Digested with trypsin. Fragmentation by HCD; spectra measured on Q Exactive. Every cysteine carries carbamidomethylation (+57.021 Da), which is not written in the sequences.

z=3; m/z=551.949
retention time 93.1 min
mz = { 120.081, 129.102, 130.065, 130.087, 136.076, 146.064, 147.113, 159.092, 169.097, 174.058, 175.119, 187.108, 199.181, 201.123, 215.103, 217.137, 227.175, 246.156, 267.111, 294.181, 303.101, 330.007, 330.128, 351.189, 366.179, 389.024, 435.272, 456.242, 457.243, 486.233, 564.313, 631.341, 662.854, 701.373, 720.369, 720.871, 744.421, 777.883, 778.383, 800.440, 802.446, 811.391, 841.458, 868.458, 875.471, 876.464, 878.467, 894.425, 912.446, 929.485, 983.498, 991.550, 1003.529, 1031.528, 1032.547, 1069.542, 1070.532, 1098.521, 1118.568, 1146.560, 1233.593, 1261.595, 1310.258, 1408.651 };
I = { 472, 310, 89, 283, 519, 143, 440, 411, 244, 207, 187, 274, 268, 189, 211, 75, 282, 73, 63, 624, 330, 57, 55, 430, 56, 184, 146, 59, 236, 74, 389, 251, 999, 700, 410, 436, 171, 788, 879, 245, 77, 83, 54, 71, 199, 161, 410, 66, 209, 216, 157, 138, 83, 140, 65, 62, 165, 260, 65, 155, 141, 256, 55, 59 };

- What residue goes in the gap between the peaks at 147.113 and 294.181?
  The difference is 147.068, which corresponds to phenylalanine (F), residue mass 147.068.

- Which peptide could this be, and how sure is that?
  VDDVRPEVTWYFK, 0.98

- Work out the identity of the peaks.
  120.081	immonium F
129.102	y1-H2O
130.087	y1-NH3
136.076	immonium Y
147.113	y1
159.092	immonium W
187.108	a2
215.103	b2
294.181	y2
330.128	b3
457.243	y3
486.233	int DDVR
662.854	y10++
720.369	y11++
720.871	y11++ isotope
777.883	y12++
778.383	y12++ isotope
811.391	b7
1069.542	y8

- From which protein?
  Prostaglandin F2 receptor negative regulator (Ptgfrn, Q9WV91), residues 306 to 318.

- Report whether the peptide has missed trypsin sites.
  The peptide contains none.